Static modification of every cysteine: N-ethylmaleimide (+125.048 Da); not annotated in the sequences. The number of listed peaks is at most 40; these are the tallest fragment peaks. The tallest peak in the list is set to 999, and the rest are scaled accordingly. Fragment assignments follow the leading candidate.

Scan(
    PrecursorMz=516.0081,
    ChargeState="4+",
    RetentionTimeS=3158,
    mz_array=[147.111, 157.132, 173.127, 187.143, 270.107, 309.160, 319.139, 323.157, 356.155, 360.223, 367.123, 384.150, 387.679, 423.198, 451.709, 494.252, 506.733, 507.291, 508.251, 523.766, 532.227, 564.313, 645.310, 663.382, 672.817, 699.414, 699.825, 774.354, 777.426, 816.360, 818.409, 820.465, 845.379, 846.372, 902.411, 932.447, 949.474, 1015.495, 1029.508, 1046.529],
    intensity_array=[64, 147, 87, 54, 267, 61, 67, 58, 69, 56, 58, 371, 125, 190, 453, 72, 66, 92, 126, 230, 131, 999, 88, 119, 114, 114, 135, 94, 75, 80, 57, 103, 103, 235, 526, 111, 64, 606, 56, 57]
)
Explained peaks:
y1: 147.111
y3: 360.223
y4: 507.291
y5: 564.313
y6: 663.382
y7: 777.426
y9: 949.474
y10: 1046.529
y10²⁺: 523.766
b4: 532.227
b5: 645.310
b5²⁺: 323.157
b6: 774.354
b6²⁺: 387.679
b7²⁺: 423.198
b8: 902.411
b8²⁺: 451.709
b9: 1015.495
b9²⁺: 508.251
b13²⁺: 699.825
y9-NH3: 932.447
y10-NH3: 1029.508
int(PGD): 270.107
int(GFN): 319.139
int(PGDN): 384.150
Hits:
* HHEQLEAGLPGDNVGFNVK	very high, 99%
Modifications: none; Precursor error: -2.1 ppm; Share of listed intensity explained: 78%; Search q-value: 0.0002

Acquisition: The study covers Yarrowia lipolytica and Rhodotorula toruloides. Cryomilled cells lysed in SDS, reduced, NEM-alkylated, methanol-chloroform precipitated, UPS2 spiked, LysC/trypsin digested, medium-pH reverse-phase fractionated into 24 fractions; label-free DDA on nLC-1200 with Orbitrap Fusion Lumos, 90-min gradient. Sample conditions: strain: IFO0880; material: cells; method: label-free data-dependent acquisition, Orbitrap Fusion Lumos. The peptides result from digestion with trypsin. Fragment ions were generated by HCD.